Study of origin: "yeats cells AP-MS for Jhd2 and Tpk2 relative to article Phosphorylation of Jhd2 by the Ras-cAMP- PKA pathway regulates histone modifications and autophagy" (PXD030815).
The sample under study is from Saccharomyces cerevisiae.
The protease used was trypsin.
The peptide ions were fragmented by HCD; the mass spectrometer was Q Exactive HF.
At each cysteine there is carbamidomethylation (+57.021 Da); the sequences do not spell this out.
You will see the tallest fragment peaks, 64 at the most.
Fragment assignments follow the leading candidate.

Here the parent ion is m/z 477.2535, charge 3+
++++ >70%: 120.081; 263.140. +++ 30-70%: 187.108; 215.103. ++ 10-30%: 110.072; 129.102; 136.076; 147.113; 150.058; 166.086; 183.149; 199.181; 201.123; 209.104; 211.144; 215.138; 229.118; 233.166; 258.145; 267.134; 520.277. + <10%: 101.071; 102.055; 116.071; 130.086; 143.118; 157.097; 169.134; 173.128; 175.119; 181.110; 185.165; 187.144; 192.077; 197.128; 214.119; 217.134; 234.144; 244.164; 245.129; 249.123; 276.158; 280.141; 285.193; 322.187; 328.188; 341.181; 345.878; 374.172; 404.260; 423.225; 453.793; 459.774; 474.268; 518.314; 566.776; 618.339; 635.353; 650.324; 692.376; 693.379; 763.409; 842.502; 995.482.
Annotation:
101.071: immonium Q
102.055: immonium E
110.072: immonium H
120.081: immonium F
129.102: y1-H2O
130.086: y1-NH3
147.113: y1
199.181: a2
258.145: y2-H2O
276.158: y2
280.141: int(AHA)
322.187: int(LAH)
374.172: int(PFE)
423.225: y3
520.277: y4
566.776: y9++
635.353: b6
650.324: y5-NH3
763.409: b7
995.482: y8
Best candidate: LLAHAEQFPFEK 99%
Modified residues: none
Mass error: -1.0 ppm
Intensity explained: 37%
Protein: Ribosome-associated complex subunit SSZ1 (SSZ1, P38788)
Protein positions: 179-190
Neutral mass: 1428.739 Da
Specificity: one end was not made by the enzyme
Stretches of unproven order: L1-A3, A5-E6